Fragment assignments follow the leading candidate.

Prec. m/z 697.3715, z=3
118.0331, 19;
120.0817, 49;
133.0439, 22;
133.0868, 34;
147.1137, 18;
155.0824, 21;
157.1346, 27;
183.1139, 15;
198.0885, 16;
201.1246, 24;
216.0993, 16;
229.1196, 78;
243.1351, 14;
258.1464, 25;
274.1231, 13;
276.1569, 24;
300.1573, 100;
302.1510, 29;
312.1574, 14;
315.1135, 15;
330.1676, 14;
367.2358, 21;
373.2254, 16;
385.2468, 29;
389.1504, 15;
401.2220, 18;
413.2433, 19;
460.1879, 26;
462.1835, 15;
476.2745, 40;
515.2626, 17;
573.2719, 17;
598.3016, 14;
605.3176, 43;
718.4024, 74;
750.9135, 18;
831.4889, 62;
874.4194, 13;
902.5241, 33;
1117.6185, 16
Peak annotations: 120.0817 (immonium F); 133.0439 (immonium C(cam)); 147.1137 (y1); 155.0824 (int. PG); 198.0885 (int. NT-H2O); 201.1246 (a2); 216.0993 (int. NT); 229.1196 (b2); 243.1351 (int. LE); 258.1464 (y2-H2O); 274.1231 (int. IC(+57.02)); 276.1569 (y2); 300.1573 (b3); 302.1510 (int. PGF); 312.1574 (int. LES-H2O); 315.1135 (int. C(+57.02)PG); 330.1676 (int. LES); 385.2468 (a4); 401.2220 (int. PGFV); 413.2433 (b4); 460.1879 (int. N(+0.98)AIC(+57.02)); 462.1835 (int. C(+57.02)PGF); 476.2745 (y4); 515.2626 (int. PGFVN); 573.2719 (b5); 605.3176 (y5); 718.4024 (y6); 831.4889 (y7); 874.4194 (b8); 902.5241 (y8); 1117.6185 (y10)
Possible sequences: {"LN(+0.98)AIC(+57.02)PGFVNTAILESIEK": "very strong"}
Modified residues: deamidation on N2 and carbamidomethylation on C5
Theoretical neutral mass: 2089.0765 Da
Mass error: +7.7 ppm
Cleavages seen: 13 of 18
From protein: 15-hydroxyprostaglandin dehydrogenase [NAD(+)] (HPGD, P15428)
Species: Homo sapiens
Residues whose order the peaks leave open: L1-N2, P6-F8, N10-T11, S16-I17

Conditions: The sample material stems from Homo sapiens. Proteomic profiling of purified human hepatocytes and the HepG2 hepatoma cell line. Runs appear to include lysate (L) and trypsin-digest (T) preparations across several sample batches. Sample details: method: Q Exactive, LC-MS/MS. Protein cleavage by trypsin. Fragmentation | HCD.